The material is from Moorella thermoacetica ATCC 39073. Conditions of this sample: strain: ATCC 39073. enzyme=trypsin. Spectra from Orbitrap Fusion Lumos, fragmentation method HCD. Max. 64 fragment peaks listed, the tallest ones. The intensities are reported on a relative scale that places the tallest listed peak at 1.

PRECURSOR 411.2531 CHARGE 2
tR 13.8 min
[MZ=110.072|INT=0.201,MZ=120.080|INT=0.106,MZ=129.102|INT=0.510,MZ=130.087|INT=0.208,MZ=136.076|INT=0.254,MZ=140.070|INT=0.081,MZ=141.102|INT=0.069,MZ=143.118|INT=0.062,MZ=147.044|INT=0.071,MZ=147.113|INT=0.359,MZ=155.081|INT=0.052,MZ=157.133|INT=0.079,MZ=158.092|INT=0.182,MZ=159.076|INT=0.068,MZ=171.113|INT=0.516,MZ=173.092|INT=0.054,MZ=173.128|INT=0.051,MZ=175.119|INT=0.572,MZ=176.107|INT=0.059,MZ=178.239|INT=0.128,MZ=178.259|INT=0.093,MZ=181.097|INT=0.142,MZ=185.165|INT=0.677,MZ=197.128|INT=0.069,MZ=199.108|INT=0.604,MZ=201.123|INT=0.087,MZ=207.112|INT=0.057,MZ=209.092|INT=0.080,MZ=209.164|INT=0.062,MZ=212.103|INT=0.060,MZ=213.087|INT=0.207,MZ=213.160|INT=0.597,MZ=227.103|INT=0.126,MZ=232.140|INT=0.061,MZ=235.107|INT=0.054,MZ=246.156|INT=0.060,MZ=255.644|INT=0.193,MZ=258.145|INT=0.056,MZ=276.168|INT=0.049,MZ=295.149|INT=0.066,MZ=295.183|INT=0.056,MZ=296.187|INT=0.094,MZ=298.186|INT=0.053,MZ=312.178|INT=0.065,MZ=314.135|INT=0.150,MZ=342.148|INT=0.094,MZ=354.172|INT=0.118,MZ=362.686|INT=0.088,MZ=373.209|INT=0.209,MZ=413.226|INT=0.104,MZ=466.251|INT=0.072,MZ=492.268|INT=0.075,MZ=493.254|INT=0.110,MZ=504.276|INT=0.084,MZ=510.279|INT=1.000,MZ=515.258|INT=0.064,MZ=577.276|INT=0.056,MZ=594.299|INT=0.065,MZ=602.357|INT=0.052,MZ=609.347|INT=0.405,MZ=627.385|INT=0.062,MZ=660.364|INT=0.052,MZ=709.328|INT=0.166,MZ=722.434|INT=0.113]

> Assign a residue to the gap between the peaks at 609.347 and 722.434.
Peak-to-peak difference 113.087; matches leucine or isoleucine (L/I), residue mass 113.084.

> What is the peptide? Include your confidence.
VLVPTHR
Assignment confidence: firm, 99%

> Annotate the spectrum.
175.12 [y1+]; 312.18 [y2+]; 413.23 [y3+]; 510.28 [y4+]; 255.64 [y4++]; 609.35 [y5+]; 722.43 [y6+]; 213.16 [b2+]; 158.09 [y1-NH3+]; 295.15 [y2-NH3+]; 492.27 [y4-H2O+]; 493.25 [y4-NH3+]; 185.17 [a2+]; 171.11 [PT-CO internal]; 181.10 [PT-H2O internal]; 197.13 [VP internal]; 199.11 [PT internal]; 110.07 [immonium H]

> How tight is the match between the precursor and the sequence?
Theoretical m/z = 411.2532, thus error = -0.3 ppm.